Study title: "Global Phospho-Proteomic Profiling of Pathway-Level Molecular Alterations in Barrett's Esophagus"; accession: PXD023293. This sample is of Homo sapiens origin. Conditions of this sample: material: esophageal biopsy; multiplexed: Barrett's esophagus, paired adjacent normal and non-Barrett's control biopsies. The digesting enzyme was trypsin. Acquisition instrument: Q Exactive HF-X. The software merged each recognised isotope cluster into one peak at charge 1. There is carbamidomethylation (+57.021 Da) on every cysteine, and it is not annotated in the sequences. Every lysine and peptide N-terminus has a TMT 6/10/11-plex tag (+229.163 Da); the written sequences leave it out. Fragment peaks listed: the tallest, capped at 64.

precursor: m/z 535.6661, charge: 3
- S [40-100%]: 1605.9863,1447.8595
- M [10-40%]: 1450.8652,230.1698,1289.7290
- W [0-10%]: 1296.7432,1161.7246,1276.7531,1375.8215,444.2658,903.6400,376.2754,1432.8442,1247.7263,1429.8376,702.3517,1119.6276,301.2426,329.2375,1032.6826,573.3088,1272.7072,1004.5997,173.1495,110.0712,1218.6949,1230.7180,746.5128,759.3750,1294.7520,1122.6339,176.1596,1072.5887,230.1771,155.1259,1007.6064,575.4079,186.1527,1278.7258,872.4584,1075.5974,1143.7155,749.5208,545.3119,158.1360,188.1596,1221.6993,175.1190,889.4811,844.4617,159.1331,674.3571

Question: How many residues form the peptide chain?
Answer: A total of 8 residues.

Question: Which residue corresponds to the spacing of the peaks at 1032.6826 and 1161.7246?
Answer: The distance between the peaks is 129.0420, which fits the residue mass of glutamate (E), 129.0426.

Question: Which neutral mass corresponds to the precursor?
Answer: 1603.976 Da, which is the difference m/z − 1.00728 multiplied by 3.

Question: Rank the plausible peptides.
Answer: VDEEGLKK [0.99]

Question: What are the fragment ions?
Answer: whole tag = 230.17, a1 = 301.24, b1 = 329.24, y1 = 376.28, b2 = 444.27, a3 = 545.31, b3 = 573.31, a4 = 674.36, b4 = 702.35, b5 = 759.38, a6 = 844.46, b6 = 872.46, y4 = 903.64, y5 = 1032.68, y6-H2O = 1143.72, y6 = 1161.72, y7 = 1276.75